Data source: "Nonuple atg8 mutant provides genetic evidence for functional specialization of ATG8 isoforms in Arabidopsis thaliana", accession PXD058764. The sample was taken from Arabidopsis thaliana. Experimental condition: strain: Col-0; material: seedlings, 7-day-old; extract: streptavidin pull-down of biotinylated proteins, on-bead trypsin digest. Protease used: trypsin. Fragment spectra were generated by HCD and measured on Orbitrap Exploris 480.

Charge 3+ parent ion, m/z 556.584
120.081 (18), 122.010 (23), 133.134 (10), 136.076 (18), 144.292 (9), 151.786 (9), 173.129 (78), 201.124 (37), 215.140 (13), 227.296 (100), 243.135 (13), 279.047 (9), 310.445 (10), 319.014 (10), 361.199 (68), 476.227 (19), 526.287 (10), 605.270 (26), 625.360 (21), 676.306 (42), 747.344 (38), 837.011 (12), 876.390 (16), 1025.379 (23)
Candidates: {"TVLETVC[+45.9877]EAAEDWR": 0.99}
PTMs: methylthio (MMTS) blocking on C7
Calculated mass: 1666.7331 Da
Explained intensity: 66%
Bonds covered: 8 of 13
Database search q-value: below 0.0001
Order taken from the database: T1-V2, L3-V6, W13-R14
Annotation:
173.129: a2
201.124: b2
215.140: int LE-28
243.135: int LE
279.047: int C[+45.9877]E
361.199: y2
476.227: y3
526.287: b5-18
605.270: y4
625.360: b6-18
676.306: y5
747.344: y6
876.390: y7
1025.379: y8